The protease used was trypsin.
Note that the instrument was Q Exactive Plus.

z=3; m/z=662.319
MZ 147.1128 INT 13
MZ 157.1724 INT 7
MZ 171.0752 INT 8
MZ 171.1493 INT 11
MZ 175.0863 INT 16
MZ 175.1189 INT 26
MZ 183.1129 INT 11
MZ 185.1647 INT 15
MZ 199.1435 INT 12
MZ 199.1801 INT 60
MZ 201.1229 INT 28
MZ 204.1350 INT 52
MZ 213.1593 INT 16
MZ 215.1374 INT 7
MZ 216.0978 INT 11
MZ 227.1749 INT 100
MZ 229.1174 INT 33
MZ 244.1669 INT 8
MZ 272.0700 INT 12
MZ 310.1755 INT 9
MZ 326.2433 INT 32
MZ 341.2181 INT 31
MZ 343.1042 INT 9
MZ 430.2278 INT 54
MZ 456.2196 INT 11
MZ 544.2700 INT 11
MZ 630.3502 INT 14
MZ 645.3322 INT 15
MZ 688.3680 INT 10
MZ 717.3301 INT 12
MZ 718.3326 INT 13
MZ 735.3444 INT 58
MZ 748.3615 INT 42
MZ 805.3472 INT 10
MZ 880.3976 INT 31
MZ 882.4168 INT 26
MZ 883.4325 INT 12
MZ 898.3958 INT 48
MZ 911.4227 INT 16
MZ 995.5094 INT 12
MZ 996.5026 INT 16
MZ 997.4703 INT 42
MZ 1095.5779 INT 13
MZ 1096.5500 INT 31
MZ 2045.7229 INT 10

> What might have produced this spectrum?
1. TNQC(cam)TLKEVYGFNPEGK (0.99)

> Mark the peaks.
430.2278 = y4, 204.1350 = y2, 748.3615 = y7, 882.4168 = b15-H2O++, 911.4227 = y8, 718.3326 = b6, 147.1128 = y1, 216.0978 = b2, 456.2196 = y8++, 544.2700 = y5

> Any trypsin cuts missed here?
The count is 1, after K7.

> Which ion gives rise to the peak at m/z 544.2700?
m/z: 544.2700 | Ion: y5 | Description: the last 5 residues (NPEGK), charge 1+

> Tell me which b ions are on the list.
b2 and b6.